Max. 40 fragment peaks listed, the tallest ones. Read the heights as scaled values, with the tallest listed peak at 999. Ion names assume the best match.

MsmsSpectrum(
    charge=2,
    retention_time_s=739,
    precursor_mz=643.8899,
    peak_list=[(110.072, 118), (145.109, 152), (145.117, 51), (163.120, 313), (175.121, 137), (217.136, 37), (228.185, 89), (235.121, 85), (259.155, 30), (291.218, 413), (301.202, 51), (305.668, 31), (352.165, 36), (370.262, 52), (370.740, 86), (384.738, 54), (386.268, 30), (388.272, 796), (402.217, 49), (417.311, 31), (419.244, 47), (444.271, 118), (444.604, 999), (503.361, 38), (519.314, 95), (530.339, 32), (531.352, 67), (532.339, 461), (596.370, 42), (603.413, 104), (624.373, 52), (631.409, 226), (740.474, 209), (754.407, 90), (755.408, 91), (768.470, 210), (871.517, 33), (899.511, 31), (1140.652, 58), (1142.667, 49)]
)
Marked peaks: y1 291.218, y2 388.272, y3 519.314, b1 417.311, b2 532.339, b3 631.409, b4 768.470, b4(2+) 384.738, b5 899.511, y2-18 370.262, a3 603.413, a4 740.474, a5 871.517, int(DVH) 352.165, imm H 110.072
Call: [iTRAQ4plex]-K[iTRAQ4plex]DVHMPK[iTRAQ4plex]
Confidence in the match: 90%
Alternative assignments: none found
Mods: an iTRAQ 4-plex tag on the N-terminus, an iTRAQ 4-plex tag on K1 and an iTRAQ 4-plex tag on K7; Formula: C49[13C]9H99N14[15N]3O13S; Error: +8.6 ppm; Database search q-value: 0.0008; Stretches of unproven order: none

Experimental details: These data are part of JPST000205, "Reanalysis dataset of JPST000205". The sample was prepared from Homo sapiens. Peptides were produced with trypsin as the protease. The instrument used was LTQ Orbitrap Velos.